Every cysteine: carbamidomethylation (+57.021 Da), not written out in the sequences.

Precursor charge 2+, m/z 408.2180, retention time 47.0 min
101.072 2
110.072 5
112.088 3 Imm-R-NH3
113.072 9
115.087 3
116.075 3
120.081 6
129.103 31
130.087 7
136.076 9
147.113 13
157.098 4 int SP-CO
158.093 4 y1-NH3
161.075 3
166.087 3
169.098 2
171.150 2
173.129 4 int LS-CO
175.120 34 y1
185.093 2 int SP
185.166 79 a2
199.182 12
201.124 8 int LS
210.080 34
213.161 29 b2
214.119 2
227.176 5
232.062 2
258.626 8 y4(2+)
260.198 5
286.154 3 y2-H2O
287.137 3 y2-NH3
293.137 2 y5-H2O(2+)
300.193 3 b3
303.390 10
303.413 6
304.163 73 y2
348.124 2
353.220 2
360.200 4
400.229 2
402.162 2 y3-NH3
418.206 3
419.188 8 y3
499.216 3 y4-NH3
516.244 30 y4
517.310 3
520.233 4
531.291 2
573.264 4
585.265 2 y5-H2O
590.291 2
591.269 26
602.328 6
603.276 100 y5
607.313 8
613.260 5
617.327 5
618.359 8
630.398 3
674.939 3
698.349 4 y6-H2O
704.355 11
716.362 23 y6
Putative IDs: {"VLSPDER": 0.99}
Modified residues: none
Theoretical neutral mass: 814.4185 Da
Precursor mass error: +3.6 ppm
Backbone bonds with an ion: 6 of 6
Protein: carboxylesterase (clt, Q9W2F4)
Protein's organism: Drosophila melanogaster
Precursor neutral mass: 814.421 Da

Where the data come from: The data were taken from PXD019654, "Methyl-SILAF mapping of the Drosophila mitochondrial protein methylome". Sample organism: Drosophila melanogaster. Digest: trypsin. The method of fragmentation was HCD.